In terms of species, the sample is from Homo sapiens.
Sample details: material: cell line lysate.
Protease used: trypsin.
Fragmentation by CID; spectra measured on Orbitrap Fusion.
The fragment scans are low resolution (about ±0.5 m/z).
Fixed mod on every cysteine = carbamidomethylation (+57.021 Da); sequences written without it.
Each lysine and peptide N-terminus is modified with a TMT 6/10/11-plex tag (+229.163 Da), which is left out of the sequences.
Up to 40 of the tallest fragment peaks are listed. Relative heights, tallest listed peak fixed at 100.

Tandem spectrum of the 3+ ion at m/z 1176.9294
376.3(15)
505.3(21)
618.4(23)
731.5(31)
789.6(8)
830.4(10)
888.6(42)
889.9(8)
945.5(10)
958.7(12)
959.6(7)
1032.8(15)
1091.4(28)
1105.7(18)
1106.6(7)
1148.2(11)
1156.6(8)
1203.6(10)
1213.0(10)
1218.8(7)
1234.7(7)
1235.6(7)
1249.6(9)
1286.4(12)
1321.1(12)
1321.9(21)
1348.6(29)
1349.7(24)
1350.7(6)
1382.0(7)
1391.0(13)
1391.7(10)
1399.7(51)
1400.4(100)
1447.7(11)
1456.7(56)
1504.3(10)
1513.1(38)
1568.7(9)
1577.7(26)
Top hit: SPFDIVGSSDNPDQNTEDYLFQVILEK
Match probability: 0.99
Molecular formula: C152[13C]8H244N34[15N]2O53; Theoretical neutral mass: 3527.7714 Da; Mass error: -1.4 ppm; Intensity explained: 71%; Bonds covered: 13 of 26; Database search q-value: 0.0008; Precursor neutral mass: 3527.766 Da; Residues whose order the peaks leave open: S1-I5, S8-D10, P12-Y19
Matched peaks: 376.3 [y1], 505.3 [y2], 618.4 [y3], 731.5 [y4], 789.6 [b5], 830.4 [y5], 888.6 [b6], 945.5 [b7], 958.7 [y6], 959.6 [y6 isotope], 1091.4 [y16 2+], 1105.7 [y7], 1106.6 [y7 isotope], 1148.2 [y17 2+], 1203.6 [b20-H2O 2+], 1213.0 [b20 2+], 1218.8 [y8], 1234.7 [b10], 1286.4 [b21 2+], 1321.1 [y21 2+], 1348.6 [b11], 1349.7 [b11 isotope], 1399.7 [b23 2+], 1447.7 [b24-H2O 2+ or b24-NH3 2+], 1456.7 [b24 2+], 1513.1 [b25 2+], 1577.7 [b26 2+]